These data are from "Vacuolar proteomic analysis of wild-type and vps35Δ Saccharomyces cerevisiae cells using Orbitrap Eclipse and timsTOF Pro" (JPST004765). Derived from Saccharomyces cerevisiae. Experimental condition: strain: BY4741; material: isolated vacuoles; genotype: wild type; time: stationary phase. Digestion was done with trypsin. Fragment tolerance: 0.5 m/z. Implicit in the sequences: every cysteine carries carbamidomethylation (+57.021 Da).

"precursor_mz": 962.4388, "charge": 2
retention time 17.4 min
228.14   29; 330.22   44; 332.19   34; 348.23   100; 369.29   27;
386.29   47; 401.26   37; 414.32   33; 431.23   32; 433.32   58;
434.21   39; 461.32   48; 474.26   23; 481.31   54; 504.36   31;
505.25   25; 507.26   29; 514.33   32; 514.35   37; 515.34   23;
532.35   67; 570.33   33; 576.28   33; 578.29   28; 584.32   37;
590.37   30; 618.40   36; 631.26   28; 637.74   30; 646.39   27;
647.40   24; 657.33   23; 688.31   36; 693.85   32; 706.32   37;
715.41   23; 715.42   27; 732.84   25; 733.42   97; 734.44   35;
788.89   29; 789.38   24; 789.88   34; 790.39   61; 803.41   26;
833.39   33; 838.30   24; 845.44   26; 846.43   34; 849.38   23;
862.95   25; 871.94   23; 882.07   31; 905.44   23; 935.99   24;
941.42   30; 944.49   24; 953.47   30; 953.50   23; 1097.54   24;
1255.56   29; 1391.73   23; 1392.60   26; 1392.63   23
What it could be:
1) FSIIAGGSPSSSQEAFDSH	confident, 99%
Modified residues: none; Chemical formula: C83H122N22O31; Monoisotopic mass: 1922.8646 Da; Share of listed intensity explained: 38%; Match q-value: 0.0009; Protein: Vacuolar zinc transporter ZRC1 (ZRC1, P20107); Protein positions: 386-404; Stretches of unproven order: F1-S2, P9-S12, Q13-E14, F16-H19
Peak annotations:
228.14   29 (?); 330.22   44 (b3-H2O); 332.19   34 (?); 348.23   100 (b3); 369.29   27 (?);
386.29   47 (?); 401.26   37 (?); 414.32   33 (?); 431.23   32 (?); 433.32   58 (a4);
434.21   39 (?); 461.32   48 (b4); 474.26   23 (?); 481.31   54 (?); 504.36   31 (y9++ or a5);
505.25   25 (y4); 507.26   29 (?); 514.33   32 (?); 514.35   37 (b5-H2O); 515.34   23 (?);
532.35   67 (b5); 570.33   33 (?); 576.28   33 (y5); 578.29   28 (?); 584.32   37 (?);
590.37   30 (?); 618.40   36 (a7); 631.26   28 (?); 637.74   30 (?); 646.39   27 (b7);
647.40   24 (?); 657.33   23 (?); 688.31   36 (?); 693.85   32 (?); 706.32   37 (?);
715.41   23 (?); 715.42   27 (b8-H2O); 732.84   25 (?); 733.42   97 (b8); 734.44   35 (b8 iso1);
788.89   29 (y16++); 789.38   24 (?); 789.88   34 (?); 790.39   61 (?); 803.41   26 (?);
833.39   33 (y7); 838.30   24 (?); 845.44   26 (y17++); 846.43   34 (?); 849.38   23 (?);
862.95   25 (?); 871.94   23 (?); 882.07   31 (?); 905.44   23 (?); 935.99   24 (?);
941.42   30 (?); 944.49   24 (?); 953.47   30 (precursor-H2O++); 953.50   23 (?); 1097.54   24 (?);
1255.56   29 (?); 1391.73   23 (a15); 1392.60   26 (y14); 1392.63   23 (?)